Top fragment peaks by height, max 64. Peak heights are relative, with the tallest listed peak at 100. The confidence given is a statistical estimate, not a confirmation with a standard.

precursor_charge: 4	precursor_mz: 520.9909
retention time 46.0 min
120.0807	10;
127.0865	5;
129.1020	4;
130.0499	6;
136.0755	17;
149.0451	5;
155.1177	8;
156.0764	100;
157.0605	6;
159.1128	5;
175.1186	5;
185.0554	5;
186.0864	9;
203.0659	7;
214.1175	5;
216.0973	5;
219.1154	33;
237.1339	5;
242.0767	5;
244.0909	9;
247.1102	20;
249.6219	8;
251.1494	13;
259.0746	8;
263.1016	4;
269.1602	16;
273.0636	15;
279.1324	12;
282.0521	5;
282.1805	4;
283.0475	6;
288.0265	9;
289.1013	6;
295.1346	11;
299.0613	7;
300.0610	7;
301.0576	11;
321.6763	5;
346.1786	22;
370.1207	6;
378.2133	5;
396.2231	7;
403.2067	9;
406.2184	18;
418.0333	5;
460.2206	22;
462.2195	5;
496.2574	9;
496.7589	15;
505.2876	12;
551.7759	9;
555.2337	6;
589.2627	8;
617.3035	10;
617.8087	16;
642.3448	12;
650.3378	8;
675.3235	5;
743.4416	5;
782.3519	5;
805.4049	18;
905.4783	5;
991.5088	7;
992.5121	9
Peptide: M(ox)VVNEGSDGGQSVYHVHLH
Estimated probability: 0.99
Not ruled out: -
Elemental formula: C88H133N27O30S; Calculated mass: 2079.9432 Da; Precursor error: -4.2 ppm; Share of listed intensity explained: 61%; Cleavages seen: 12 of 18; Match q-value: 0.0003; Source protein: Adenosine 5'-monophosphoramidase HINT1 (HINT1, P49773); Residues: 96-114; Peptide ends: one end was not made by the enzyme; Order not shown by the fragments: M1-V2, G6-D8, G9-Q11, S12-V13
Peak annotations: y3 3+ = 136.0755 | y1 = 156.0764 | internal-SD-H2O = 185.0554 | internal-GQ = 186.0864 | internal-SD = 203.0659 | internal-VN = 214.1175 | internal-QS = 216.0973 | a2 = 219.1154 | internal-HV = 237.1339 | internal-NE = 244.0909 | b2 = 247.1102 | y2-H2O = 251.1494 | y2 = 269.1602 | b3-CH4SO = 282.1805 | y5 2+ = 321.6763 | b3 = 346.1786 | b4-CH4SO = 396.2231 | y6 2+ = 403.2067 | y3 = 406.2184 | b4 = 460.2206 | y8 2+ = 496.2574 | y4 = 505.2876 | y9-NH3 2+ = 551.7759 | b5 = 589.2627 | y11 2+ = 617.3035 | y5 = 642.3448 | y6 = 805.4049 | y8 = 991.5088

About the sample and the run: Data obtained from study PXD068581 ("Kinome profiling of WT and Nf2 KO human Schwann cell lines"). The specimen is from Homo sapiens. enzyme=trypsin. Acquired on Q Exactive HF with HCD.